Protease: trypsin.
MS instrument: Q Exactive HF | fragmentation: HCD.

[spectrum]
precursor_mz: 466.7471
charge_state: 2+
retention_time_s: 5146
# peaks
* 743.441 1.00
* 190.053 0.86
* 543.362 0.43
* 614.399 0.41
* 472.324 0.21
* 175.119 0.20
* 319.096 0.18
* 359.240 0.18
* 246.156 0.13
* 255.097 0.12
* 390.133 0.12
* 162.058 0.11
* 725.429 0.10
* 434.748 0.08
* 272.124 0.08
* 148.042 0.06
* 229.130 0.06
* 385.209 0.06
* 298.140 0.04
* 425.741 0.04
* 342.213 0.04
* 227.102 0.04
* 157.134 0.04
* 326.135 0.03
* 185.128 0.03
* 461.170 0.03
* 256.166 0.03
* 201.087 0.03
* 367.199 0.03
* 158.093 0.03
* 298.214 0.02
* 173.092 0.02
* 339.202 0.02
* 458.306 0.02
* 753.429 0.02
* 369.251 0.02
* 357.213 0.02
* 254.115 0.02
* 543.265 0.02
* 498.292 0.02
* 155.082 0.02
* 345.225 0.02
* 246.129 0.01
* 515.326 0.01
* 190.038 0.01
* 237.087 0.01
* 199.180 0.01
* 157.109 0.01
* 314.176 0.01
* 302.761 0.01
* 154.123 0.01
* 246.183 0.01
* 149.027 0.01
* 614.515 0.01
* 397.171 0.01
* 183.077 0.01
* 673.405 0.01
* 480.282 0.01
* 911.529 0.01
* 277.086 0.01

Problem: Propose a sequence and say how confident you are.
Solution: [+42.0106]-M[+15.9949]EAALIAR (almost certain, 99%)

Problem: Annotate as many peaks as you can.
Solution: 175.12: y1, 246.16: y2, 359.24: y3, 472.32: y4, 543.36: y5, 614.40: y6, 743.44: y7, 190.05: b1, 319.10: b2, 390.13: b3, 461.17: b4, 157.11: y1-18, 158.09: y1-17, 229.13: y2-17, 342.21: y3-17, 725.43: y7-18, 255.10: b2-64, 326.14: b3-64, 397.17: b4-64, 162.06: a1, 434.75: parent-64^2+, 157.13: int. AL-28, 173.09: int. EA-28, 183.08: int. EA-18, 185.13: int. AL, 201.09: int. EA, 254.12: int. EAA-18, 256.17: int. AAL, 272.12: int. EAA, 298.21: int. ALI, 369.25: int. AALI, 385.21: int. EAAL

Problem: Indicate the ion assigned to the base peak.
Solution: The annotation at m/z 743.441 is y7, which stands for the last 7 residues (EAALIAR), charge 1+.

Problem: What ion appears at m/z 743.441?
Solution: That peak, m/z 743.441, is y7: the last 7 residues (EAALIAR), charge 1+.